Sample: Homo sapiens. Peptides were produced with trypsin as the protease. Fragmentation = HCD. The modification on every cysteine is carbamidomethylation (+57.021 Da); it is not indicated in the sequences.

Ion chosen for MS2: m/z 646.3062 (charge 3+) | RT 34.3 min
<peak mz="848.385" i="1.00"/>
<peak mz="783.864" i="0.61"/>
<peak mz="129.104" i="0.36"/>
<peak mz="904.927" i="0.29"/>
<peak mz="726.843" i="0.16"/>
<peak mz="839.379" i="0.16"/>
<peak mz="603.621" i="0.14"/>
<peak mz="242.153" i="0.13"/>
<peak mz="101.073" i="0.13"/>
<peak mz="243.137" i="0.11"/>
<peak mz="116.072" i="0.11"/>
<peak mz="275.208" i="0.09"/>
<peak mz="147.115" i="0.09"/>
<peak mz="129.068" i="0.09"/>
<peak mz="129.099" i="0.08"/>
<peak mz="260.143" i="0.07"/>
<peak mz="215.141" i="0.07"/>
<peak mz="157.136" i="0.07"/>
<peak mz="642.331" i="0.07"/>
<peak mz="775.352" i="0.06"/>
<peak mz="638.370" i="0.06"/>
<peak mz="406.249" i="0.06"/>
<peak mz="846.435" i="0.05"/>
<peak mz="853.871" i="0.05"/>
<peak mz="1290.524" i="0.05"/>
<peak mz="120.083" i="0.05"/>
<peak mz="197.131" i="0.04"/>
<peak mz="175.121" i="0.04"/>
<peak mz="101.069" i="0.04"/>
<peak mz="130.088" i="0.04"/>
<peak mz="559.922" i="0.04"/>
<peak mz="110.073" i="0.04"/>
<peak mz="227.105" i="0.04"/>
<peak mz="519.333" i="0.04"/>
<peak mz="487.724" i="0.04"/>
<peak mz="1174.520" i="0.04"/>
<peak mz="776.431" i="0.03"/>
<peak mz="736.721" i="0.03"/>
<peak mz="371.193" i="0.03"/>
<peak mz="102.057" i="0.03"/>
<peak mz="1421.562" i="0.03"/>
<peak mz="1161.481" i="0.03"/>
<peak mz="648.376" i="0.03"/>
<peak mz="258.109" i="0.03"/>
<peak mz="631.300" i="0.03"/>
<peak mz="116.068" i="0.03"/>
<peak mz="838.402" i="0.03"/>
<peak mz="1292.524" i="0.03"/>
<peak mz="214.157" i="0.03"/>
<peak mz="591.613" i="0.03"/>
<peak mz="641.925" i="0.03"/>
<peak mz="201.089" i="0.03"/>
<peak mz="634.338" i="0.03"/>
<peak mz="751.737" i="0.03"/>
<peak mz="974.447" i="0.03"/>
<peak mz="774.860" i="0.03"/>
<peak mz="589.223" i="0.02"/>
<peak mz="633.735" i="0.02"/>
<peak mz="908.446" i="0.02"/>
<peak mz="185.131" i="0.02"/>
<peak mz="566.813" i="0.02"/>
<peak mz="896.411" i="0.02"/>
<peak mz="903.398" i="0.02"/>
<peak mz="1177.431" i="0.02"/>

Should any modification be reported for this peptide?
No modifications to list.

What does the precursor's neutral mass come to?
(m/z − 1.00728) × 3 = 1935.897 Da.

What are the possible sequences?
GAIENCCRAEQEIMKK
How sure: confident
Other possibilities: none

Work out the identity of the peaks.
y1 147.115 | y2 275.208 | y3 406.249 | y4 519.333 | y5 648.376 | y6 776.431 | y9++ 566.813 | y11++ 726.843 | y12++ 783.864 | y13++ 848.385 | y14++ 904.927 | y14+++ 603.621 | b2 129.068 | b3 242.153 | b4 371.193 | b10 1161.481 | y1-H2O 129.104 | y1-NH3 130.088 | y12-H2O++ 774.860 | y12-NH3++ 775.352 | y13-H2O++ 839.379 | y14-NH3++ 896.411 | a2 101.073 | a3 214.157 | AI-CO internal 157.136 | AI internal 185.131 | AE internal 201.089 | IE-CO internal 215.141 | IE internal 243.137 | EQ internal 258.109 | MK internal 260.143